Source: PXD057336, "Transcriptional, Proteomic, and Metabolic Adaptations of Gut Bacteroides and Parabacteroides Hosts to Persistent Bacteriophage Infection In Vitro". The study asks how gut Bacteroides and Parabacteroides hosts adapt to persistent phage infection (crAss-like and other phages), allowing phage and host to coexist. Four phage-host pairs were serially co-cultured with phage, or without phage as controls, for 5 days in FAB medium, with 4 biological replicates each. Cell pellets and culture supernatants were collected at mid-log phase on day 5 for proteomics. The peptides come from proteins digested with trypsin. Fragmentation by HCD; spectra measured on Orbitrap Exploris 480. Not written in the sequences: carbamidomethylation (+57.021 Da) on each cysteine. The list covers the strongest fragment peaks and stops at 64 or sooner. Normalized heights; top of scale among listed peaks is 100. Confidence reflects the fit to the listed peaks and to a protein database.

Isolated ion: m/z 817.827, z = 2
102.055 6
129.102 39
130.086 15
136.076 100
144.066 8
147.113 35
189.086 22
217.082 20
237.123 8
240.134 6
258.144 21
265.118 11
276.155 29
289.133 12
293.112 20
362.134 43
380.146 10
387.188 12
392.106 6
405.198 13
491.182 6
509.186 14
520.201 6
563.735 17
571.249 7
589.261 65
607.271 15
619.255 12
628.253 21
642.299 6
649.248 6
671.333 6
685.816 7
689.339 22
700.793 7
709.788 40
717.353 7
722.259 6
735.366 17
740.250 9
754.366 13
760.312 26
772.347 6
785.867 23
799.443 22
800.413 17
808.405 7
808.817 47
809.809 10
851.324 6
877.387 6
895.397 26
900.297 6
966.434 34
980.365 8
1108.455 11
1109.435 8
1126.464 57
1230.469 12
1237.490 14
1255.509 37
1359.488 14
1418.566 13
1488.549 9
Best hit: DTYECACKW(ox)EEK
Match probability: 0.90
PTMs: oxidation on W9
Molecular formula: C68H99N17O26S2
Theoretical neutral mass: 1633.6389 Da
Bond coverage: 11 of 11
Residues whose order the peaks leave open: none
Peak identities: Imm-E 102.055, y1-H2O 129.102, y1-NH3 130.086, Imm-Y 136.076, y1 147.113, a2 189.086, b2 217.082, int TY-CO 237.123, y2-H2O 258.144, int TY 265.118, y2 276.155, int CK 289.133, int YE 293.112, b3-H2O 362.134, b3 380.146, y3-H2O 387.188, int CAC 392.106, y3 405.198, b4-H2O 491.182, b4 509.186, int CACK 520.201, y8^2+ 563.735, y4-H2O 589.261, y4 607.271, y9-H2O^2+ 619.255, y9^2+ 628.253, y10^2+ 709.788, y5-H2O 717.353, y5 735.366, b6 740.250, y11^2+ 760.312, precursor-H2O^2+ 808.817, y6-H2O 877.387, y6 895.397, y7 966.434, y8-H2O 1108.455, y8-NH3 1109.435, y8 1126.464, y9-H2O 1237.490, y9 1255.509, b10 1359.488, y10 1418.566, b11 1488.549